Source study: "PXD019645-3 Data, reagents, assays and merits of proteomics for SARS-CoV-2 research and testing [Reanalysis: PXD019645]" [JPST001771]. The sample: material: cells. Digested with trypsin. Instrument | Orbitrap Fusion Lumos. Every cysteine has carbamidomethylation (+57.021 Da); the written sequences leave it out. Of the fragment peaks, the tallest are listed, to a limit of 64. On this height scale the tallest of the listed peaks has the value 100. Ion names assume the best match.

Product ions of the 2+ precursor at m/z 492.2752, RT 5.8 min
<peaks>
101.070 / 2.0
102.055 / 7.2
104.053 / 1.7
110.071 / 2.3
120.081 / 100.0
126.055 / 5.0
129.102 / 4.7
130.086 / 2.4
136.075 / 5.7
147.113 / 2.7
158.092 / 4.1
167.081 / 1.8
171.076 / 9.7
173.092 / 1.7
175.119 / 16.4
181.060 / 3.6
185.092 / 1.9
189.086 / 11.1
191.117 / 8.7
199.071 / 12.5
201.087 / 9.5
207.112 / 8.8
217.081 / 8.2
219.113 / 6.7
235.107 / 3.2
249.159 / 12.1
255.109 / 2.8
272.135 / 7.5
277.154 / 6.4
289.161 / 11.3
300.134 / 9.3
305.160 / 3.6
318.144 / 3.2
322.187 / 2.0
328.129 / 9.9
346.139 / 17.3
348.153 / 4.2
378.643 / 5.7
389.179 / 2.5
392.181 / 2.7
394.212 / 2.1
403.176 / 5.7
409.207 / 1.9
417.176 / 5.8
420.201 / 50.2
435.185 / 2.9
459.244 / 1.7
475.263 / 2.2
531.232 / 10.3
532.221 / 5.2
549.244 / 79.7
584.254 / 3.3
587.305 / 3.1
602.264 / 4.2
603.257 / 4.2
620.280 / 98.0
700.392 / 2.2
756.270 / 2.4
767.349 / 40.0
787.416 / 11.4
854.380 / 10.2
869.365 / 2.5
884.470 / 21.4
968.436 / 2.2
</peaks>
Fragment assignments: 175.119 = y1, 322.187 = y2, 459.244 = y3, 587.305 = y4, 700.392 = y5, 787.416 = y6, 394.212 = y6^2, 884.470 = y7, 158.092 = y1-NH3, 305.160 = y2-NH3, 101.070 = imm Q, 110.071 = imm H, 120.081 = imm F
Best candidate: VPSLQHFR
P(correct): 99%
PTMs: none; Formula: C45H70N14O11; Calculated mass: 982.5348 Da; Error: +1.0 ppm; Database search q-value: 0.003; Order taken from the database: none